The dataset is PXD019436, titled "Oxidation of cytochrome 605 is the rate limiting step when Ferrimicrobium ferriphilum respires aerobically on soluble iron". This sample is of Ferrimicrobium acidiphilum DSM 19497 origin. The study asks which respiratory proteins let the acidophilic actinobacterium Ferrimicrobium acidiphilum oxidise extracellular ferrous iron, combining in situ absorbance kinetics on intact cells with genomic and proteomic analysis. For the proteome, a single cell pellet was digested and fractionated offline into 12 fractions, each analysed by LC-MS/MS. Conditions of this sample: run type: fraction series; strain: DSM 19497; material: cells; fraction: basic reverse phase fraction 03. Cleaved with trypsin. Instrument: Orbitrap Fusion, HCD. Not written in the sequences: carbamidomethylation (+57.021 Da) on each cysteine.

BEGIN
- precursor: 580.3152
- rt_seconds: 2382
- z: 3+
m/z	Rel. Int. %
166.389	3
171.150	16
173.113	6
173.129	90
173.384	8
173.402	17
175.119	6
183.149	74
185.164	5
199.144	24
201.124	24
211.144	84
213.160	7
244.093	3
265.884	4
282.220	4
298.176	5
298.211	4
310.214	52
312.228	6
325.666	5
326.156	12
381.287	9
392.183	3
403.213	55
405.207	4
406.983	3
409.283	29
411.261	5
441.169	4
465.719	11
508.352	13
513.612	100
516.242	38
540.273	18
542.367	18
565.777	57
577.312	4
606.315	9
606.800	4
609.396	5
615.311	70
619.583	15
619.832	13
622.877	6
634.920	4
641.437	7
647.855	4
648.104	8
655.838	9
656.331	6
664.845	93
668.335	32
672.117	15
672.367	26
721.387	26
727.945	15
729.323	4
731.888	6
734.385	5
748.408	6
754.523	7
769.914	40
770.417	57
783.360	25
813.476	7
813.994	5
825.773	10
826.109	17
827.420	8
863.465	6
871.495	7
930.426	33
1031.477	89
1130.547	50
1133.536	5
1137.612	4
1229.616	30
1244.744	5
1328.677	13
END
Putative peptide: SLPLVVVTFDQHPMR
Conf.: 99%
Formula: C79H127N21O21S; Monoisotopic mass: 1737.9236 Da; Precursor error: +0.1 ppm; Share of listed intensity explained: 81%; Backbone bonds with an ion: 12 of 14; Source protein: Riboflavin biosynthesis protein (ribF, A0A0D8FWS2); Observed mass: 1737.924 Da; Residues whose order the peaks leave open: S1-L2, P13-M14
What each peak is: y13^3 at 513.612; y11^2 at 664.845; a2 at 173.129; y8 at 1031.477; int. LP at 211.144; int. LP-CO at 183.149; y10^2 at 615.311; y13^2 isotope at 770.417; y9^2 at 565.777; y3 at 403.213; int. PLV at 310.214; y9 at 1130.547; y13^2 at 769.914; y8^2 at 516.242; y7 at 930.426; y5 at 668.335; y10 at 1229.616; int. PLVV at 409.283; y12^2 at 721.387; y6 at 783.360; int. VV at 199.144; b2 at 201.124; y4 at 540.273; int. VV-CO at 171.150; int. PLVVV at 508.352; y11 at 1328.677; y5-NH3^2 at 326.156; y7^2 at 465.719; y11-H2O^2 at 655.838; int. LV at 213.160; int. LVV at 312.228; y1 at 175.119; y11-NH3^2 at 656.331; int. LV-CO at 185.164; b6 at 609.396; b4 at 411.261; b3 at 298.176; int. VVV at 298.211; y10-NH3^2 at 606.800; y6^2 at 392.183; int. DQ at 244.093